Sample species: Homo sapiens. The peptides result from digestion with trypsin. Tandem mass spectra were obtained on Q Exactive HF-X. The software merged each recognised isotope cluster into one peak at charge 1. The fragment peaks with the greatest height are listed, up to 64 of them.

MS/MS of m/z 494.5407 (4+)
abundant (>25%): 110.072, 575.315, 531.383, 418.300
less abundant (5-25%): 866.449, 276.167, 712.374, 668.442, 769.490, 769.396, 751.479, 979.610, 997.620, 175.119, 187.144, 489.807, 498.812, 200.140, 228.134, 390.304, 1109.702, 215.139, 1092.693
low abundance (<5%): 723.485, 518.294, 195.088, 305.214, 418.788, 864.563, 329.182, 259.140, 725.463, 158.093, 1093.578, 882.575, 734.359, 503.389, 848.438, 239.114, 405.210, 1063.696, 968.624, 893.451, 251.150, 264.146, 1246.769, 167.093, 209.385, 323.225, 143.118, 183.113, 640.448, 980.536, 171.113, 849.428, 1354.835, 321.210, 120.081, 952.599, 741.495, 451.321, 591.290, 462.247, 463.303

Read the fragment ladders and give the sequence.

Precursor (4+) at m/z 494.5407: neutral mass 1974.134 Da.

The y series is read from the C-terminus and starts from water plus a proton (19.018):
y1 175.119: +156.101 = R
y2 276.167: +101.048 = T
y3 405.210: +129.043 = E
y4 518.294: +113.084 = L/I
y5 575.315: +57.021 = G
y6 712.374: +137.059 = H
y7 769.396: +57.022 = G
y8 866.449: +97.053 = P
y10 1093.578: +227.129 = a gap, perhaps A + R, or L/I + N, or Q + V
End of the y ladder to MH+: 881.56 = a gap of unknown composition

From a start of one proton (1.007), the b ions read from the N-terminal end:
b1 418.300: +417.293 = L/I with the terminal +304.21
b2 531.383: +113.083 = L/I
b3 668.442: +137.059 = H
b4 769.490: +101.048 = T
b5 882.575: +113.085 = L/I
b7 1109.702: +227.127 = a gap, perhaps A + R, or L/I + N, or Q + V

Result: [TMTpro]-LLHTL<227.127>PGHGLETR, incomplete where a mass is shown. I and L are not distinguished.

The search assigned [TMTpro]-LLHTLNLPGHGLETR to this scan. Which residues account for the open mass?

NL accounts for the 227.127 gap (calc. 227.127).
Peptide mass: 1974.134 Da (calculated).

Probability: 99%
Identified fragments: imm. H = 110.072; int. GL-CO = 143.118; y1-NH3+ = 158.093; int. GH-CO = 167.093; int. GL = 171.113; y1+ = 175.119; int. TL-CO = 187.144; int. GH = 195.088; int. LN-CO = 200.140; int. TL = 215.139; int. LN = 228.134; int. HT = 239.114; int. LH = 251.150; y2-NH3+ = 259.140; y2+ = 276.167; intact tag = 305.214; int. TLN = 329.182; a1+ = 390.304; y3+ = 405.210; b1+ = 418.300; int. PGHGL = 462.247; b6-H2O++ = 489.807; b6++ = 498.812; a2+ = 503.389; y4+ = 518.294; b2+ = 531.383; y5+ = 575.315; int. PGHGLE = 591.290; a3+ = 640.448; b3+ = 668.442; y6+ = 712.374; a4+ = 741.495; b4-H2O+ = 751.479; y7+ = 769.396; b4+ = 769.490; y8-H2O+ = 848.438; y8-NH3+ = 849.428; b5-H2O+ = 864.563; y8+ = 866.449; b5+ = 882.575; y10+ = 1093.578; b7+ = 1109.702